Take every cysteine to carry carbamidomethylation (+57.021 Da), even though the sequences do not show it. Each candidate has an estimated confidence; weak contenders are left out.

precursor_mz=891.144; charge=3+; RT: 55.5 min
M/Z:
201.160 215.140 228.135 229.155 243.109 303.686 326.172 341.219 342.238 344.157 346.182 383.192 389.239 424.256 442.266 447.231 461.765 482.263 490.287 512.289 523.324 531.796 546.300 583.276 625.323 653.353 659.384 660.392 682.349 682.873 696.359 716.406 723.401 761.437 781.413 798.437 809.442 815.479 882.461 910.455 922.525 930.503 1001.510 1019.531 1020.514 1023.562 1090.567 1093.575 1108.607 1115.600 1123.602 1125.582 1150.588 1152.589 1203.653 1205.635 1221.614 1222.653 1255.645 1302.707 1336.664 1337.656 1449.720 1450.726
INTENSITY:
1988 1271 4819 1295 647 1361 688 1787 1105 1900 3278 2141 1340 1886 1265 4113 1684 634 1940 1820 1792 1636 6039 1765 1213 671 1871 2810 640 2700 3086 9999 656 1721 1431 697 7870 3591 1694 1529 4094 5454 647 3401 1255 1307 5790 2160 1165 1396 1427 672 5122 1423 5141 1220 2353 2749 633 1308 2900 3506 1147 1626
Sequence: VQLTVAEGPLDVLDAGYDVGIVTGNR
Estimated probability: 0.99
Modifications: none; Elemental formula: C117H191N31O40; Intensity explained: 43%; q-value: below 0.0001; Observed mass: 2670.410 Da
Ions assigned: 346.182 -> y3; 447.231 -> y4; 546.300 -> y5; 659.384 -> y6; 716.406 -> y7; 815.479 -> y8; 930.503 -> y9; 1150.588 -> y11; 1221.614 -> y12; 228.135 -> b2; 341.219 -> b3; 442.266 -> b4; 798.437 -> b8; 1123.602 -> b11; 424.256 -> b4-H2O; 523.324 -> b5-H2O; 723.401 -> b7-H2O; 781.413 -> b8-NH3; 1205.635 -> b12-NH3; 215.140 -> int(LT); 326.172 -> int(PLD); 383.192 -> int(GPLD); 653.353 -> int(PLDVLD)

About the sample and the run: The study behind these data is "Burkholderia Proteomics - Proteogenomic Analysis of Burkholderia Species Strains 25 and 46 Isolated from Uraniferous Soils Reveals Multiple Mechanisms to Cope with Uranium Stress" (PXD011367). The sample material stems from Burkholderia sp. H5.7(2011). Two Burkholderia strains isolated from uranium-contaminated soil were grown in microcosms with or without uranyl nitrate to study how they cope with uranium stress. Cell proteomes from treated and untreated cultures at day 1, the time of maximum uranium depletion, were compared by label-free shotgun proteomics alongside genome sequencing. Recorded for this sample: strain: SRS-46; genome: SAMN08567954; material: cells; treatment: uranyl nitrate; dose: 1000 µM uranium; time: 1 day; medium: 4 M medium with 0.04% yeast extract. Digestion was done with trypsin. Acquired on Q Exactive.